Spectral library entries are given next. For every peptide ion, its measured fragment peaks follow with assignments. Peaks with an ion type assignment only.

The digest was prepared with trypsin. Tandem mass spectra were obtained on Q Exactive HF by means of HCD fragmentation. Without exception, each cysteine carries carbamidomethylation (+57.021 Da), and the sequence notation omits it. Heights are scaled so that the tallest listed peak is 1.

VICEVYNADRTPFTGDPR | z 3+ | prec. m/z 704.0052
(133.043 0.06) [immonium C(cam)] / (175.119 0.05) [y1] / (185.165 0.25) [a2] / (213.159 0.08) [b2] / (254.161 0.01) [y2-18] /
(255.145 0.02) [y2-17] / (262.085 0.02) [int. CE-28] / (272.172 1.00) [y2] / (290.080 0.07) [int. CE] / (373.190 0.05) [b3] /
(389.149 0.06) [int. CEV] / (403.166 0.01) [int. ICE] / (502.235 0.03) [b4] / (518.225 0.03) [int. PFTGD] / (601.300 0.01) [b5] /
(673.824 0.02) [y12(2+)] / (755.356 0.04) [y13(2+)] / (789.391 0.02) [y7] / (804.889 0.03) [y14(2+)] / (869.412 0.03) [y15(2+)]
Confidence: high

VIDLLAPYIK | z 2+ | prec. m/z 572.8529
(185.165 1.00) [a2] / (213.159 0.44) [b2] / (328.187 0.40) [b3] / (342.202 0.17) [int. IDL] / (520.313 0.57) [y4] /
(591.348 0.39) [y5] / (704.432 0.14) [y6] / (817.513 0.11) [y7] / (932.549 0.92) [y8]
Confidence: high

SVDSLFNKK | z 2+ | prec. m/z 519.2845
(129.102 0.06) [y1-18] / (130.086 0.02) [y1-17] / (147.112 0.03) [y1] / (159.113 1.00) [a2] / (160.118 0.02) [a2 13C] /
(187.108 0.29) [b2] / (243.145 0.07) [int. NK] / (275.210 0.03) [y2] / (302.135 0.08) [b3] / (371.155 0.02) [b4-18] /
(389.167 0.02) [b4] / (389.251 0.08) [y3] / (426.235 0.02) [y7(2+)] / (510.276 0.02) [precursor-18(2+)] / (536.320 0.13) [y4] /
(649.401 0.06) [y5] / (736.435 0.16) [y6] / (833.455 0.05) [y7-18] / (834.436 0.05) [y7-17] / (851.462 0.53) [y7]
Confidence: high

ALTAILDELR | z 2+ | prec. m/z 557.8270
(157.133 0.71) [a2] / (175.118 0.07) [y1] / (185.128 0.42) [b2] / (268.165 0.34) [b3-18] / (286.175 0.36) [b3] /
(288.202 0.38) [y2] / (339.203 0.33) [b4-18] / (357.212 0.24) [b4] / (417.244 0.13) [y3] / (452.288 0.08) [b5-18] /
(532.269 0.37) [y4] / (645.357 1.00) [y5] / (758.441 0.67) [y6] / (829.477 0.40) [y7] / (930.524 0.63) [y8]
Confidence: high